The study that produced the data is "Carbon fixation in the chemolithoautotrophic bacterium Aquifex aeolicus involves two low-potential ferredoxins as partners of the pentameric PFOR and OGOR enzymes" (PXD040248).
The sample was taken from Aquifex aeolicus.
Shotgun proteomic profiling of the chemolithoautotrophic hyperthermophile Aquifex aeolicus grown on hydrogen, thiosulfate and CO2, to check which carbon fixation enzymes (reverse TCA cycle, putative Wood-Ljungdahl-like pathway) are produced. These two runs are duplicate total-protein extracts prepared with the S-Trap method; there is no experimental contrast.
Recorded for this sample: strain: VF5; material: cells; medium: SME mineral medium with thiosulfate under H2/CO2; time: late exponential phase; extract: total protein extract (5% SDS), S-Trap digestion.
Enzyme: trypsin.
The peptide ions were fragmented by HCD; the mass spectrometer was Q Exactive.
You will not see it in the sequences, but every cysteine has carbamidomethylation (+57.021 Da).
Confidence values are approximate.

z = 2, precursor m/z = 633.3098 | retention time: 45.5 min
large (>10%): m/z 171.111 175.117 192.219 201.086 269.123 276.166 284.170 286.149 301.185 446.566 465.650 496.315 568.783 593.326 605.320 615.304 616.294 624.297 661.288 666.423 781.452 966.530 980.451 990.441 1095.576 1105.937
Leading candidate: ERPYDISETR - 99%
Mods: none
Theoretical neutral mass: 1264.6048 Da
Intensity explained: 53%
Cleavages seen: 5 of 9
Taxon: Aquifex aeolicus
Neutral mass: 1264.605 Da
Annotation:
- 276.17: y2
- 269.12: b2-17
- 980.45: y8
- 568.78: y9^2
- 605.32: y5
- 624.30: prec-18^2
- 175.12: y1
- 661.29: b5
- 286.15: b2
- 990.44: b8